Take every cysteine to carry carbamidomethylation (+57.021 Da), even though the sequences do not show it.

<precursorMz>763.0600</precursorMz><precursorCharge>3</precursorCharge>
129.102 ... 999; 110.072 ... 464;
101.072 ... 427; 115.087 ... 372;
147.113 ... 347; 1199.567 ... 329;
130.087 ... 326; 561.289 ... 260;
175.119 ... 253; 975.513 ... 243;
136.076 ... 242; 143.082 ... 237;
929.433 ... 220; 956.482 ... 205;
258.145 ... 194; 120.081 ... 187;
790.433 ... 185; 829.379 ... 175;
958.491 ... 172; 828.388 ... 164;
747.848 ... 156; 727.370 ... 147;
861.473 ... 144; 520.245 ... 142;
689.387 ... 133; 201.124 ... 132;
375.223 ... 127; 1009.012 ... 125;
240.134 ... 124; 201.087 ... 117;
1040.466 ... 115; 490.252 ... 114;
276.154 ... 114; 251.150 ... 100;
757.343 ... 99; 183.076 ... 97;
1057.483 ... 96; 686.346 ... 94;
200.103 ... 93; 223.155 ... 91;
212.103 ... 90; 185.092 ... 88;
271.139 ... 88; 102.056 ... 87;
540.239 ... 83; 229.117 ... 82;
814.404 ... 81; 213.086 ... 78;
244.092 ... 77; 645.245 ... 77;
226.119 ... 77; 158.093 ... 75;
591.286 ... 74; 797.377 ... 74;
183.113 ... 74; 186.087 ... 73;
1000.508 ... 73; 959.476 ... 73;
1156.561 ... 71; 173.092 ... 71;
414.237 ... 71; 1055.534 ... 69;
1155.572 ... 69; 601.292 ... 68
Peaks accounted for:
147.113 y1 +K
276.154 y2 +E
375.223 y3 +V
490.252 y4 +D
561.289 y5 +A
689.387 y6 +K
790.433 y7 +T
861.473 y8 +A
975.513 y9 +N
958.491 y17^2+
1009.012 y18^2+ +T
143.082 b2 +AA
271.139 b3 +Q
956.482 b9
1199.567 b11 +QD
129.102 y1-H2O
130.087 y1-NH3
258.145 y2-H2O
1000.508 y18-NH3^2+
591.286 b11-H2O^2+
115.087 a2
414.237 int KADV
101.072 immonium Q
102.056 immonium E
Leading candidate: AAQTAERLDQDINATKADVEK (prob. 0.90)
Bond coverage: 14 of 20 | Protein's organism: Homo sapiens | Neutral mass: 2286.158 Da | Residues whose order the peaks leave open: A5-D9, Q10-D11

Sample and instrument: Organism of origin: Homo sapiens. Sample details: material: primary fibroblasts; treatment: untreated control; extract: cytoplasmic fraction; method: LC-MS/MS data-dependent, Q Exactive, label-free. Protease: trypsin. Dissociation method: HCD.